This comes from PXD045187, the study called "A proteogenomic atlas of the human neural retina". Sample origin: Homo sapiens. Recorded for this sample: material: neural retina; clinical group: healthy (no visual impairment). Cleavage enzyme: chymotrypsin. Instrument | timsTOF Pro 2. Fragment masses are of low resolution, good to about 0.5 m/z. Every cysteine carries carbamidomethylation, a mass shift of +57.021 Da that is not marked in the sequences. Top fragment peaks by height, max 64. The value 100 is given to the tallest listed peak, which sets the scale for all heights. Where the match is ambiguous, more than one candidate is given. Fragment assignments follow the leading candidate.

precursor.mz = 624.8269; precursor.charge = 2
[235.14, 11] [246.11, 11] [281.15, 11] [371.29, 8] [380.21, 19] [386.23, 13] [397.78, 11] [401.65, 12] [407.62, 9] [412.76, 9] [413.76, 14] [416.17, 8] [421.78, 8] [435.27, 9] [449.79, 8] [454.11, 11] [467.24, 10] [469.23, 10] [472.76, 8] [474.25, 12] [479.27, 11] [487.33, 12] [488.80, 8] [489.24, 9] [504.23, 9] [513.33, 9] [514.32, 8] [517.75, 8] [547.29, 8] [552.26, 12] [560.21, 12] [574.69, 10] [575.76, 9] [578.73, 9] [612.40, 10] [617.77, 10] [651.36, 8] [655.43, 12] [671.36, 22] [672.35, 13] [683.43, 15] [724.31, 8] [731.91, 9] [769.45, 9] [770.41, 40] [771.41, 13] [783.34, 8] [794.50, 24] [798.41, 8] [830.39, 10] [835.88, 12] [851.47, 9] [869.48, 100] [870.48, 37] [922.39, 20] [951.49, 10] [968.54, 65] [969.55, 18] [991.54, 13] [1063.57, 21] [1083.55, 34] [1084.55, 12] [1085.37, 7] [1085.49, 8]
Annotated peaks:
mz,ion
281.15,y2
380.21,y3
479.27,y4
991.54,y9
671.36,b7
770.41,b8
869.48,b9
968.54,b10
1083.55,b11
851.47,b9-H2O
951.49,b10-NH3
771.41,b8 isotope
870.48,b9 isotope
969.55,b10 isotope
1084.55,b11 isotope
Putative IDs: {"DAAGDKLVVVDF": "99%"}
Theoretical neutral mass: 1247.6398 Da
Matched intensity: 44%
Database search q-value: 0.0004
Source protein: Thioredoxin (TXN, P10599)